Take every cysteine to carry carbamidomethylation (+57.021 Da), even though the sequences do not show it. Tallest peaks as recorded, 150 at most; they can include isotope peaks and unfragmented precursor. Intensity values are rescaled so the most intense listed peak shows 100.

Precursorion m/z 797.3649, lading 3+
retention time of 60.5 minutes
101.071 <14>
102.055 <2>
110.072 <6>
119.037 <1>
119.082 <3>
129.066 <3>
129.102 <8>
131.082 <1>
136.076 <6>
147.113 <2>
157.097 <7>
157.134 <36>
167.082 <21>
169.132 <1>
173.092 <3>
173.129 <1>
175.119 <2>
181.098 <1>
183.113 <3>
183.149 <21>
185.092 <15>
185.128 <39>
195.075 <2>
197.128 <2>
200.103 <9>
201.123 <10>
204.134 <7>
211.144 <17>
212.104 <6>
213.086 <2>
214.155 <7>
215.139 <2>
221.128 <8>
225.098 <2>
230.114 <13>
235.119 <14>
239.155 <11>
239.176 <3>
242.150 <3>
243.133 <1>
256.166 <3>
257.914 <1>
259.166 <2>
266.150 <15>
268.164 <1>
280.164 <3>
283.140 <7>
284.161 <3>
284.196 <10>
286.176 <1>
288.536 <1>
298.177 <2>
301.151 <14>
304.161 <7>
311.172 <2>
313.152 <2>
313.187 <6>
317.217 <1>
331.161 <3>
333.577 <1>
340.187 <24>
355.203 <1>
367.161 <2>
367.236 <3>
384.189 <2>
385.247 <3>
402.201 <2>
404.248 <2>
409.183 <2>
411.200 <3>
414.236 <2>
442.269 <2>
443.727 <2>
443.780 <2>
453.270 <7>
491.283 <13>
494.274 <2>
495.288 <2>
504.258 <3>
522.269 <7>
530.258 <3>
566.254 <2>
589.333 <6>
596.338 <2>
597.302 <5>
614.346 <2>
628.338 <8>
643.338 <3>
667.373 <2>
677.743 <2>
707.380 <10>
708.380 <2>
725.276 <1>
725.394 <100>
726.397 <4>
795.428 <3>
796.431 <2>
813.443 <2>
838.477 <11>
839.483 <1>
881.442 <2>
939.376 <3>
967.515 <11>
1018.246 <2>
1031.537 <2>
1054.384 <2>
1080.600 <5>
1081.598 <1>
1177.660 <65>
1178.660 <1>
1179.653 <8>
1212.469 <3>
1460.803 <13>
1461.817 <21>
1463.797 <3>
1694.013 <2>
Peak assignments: {"102.055": "E immonium", "110.072": "H immonium", "175.119": "y1+", "221.128": "a2+", "304.161": "y2+", "566.254": "y4+", "881.442": "b8+", "939.376": "y7+", "1054.384": "y8+", "1212.469": "y10+"}
Proposed sequence: TFGLDHPIPSLSADDEEFDER
Posterior probability: 0.90
Calculated mass: 2389.0710 Da
Bond coverage: 7 of 20
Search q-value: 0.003
Protein: Mannosylglycerate hydrolase MGH1-like glycoside hydrolase domain-containing protein (FUT82_09345, A0A0B7GWX5)
Residues: 277-297
Precursor neutral mass: 2389.073 Da
Order not shown by the fragments: T1-I8, P9-L11, S12-A13, D15-E17, F18-D19
Further peaks fit a co-eluting peptide: ALVTQTAQLPSVPLEIPHSSLGK, charge 3, m/z 796.12; its peaks: y1+ 147.113, b2+ 185.128, y2+ 204.134, b3+ 284.196, y3+ 317.217, b4+ 385.247, y4+ 404.248, y5+ 491.283, b6+ 614.346, y6+ 628.338, y7+ 725.394, b8+ 813.443, y8+ 838.477, y9+ 967.515, y10+ 1080.600, y11+ 1177.660, y14+ 1460.803

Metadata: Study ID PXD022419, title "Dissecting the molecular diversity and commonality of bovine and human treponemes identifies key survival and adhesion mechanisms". Sample conditions: material: cell pellet. Protein cleavage by trypsin. Recorded on Q Exactive.